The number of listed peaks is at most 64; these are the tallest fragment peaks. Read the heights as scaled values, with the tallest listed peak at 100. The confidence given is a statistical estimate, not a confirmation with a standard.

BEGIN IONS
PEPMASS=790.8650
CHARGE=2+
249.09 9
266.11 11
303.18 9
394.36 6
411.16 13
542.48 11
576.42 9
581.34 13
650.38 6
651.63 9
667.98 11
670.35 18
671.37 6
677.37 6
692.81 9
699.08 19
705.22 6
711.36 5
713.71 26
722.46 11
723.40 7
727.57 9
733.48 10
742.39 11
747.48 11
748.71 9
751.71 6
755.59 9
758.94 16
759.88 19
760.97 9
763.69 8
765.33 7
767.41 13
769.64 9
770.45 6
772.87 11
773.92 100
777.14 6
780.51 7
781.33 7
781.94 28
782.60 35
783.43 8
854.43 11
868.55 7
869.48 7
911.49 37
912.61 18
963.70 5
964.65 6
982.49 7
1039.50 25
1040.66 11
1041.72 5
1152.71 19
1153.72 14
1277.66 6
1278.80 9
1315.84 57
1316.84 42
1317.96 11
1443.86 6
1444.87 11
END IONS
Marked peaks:
y4	581.34
y5 +W	767.41
y6 +S	854.43
y7 +G	911.49
y8 +Q	1039.50
y9 +L	1152.71
y10 +Y	1315.84
y11 +Q	1443.86
y11++	722.46
b2 +HQ	266.11
b4 +YL	542.48
b5 +Q	670.35
b10	1277.66
b2-NH3	249.09
b3-H2O	411.16
b8-H2O	982.49
p-H2O++	781.94
b5 iso1	671.37
y7 iso1	912.61
y8 iso1	1040.66
y9 iso1	1153.72
y10 iso1	1316.84
Sequence: HQYLQGSWNYER
Confidence: high, 99%
Modified residues: none
Error: -0.8 ppm
Explained intensity: 43%
Bonds covered: 9 of 11

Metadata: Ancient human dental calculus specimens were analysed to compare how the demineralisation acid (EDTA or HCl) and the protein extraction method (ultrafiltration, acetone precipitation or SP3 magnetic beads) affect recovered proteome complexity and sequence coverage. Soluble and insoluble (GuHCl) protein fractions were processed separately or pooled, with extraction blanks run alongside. Sample conditions: organism: Homo sapiens; material: ancient dental calculus; protein fraction: insoluble (GuHCl). Proteins were subjected to digestion with trypsin. Fragment masses are of low resolution, good to about 0.5 m/z.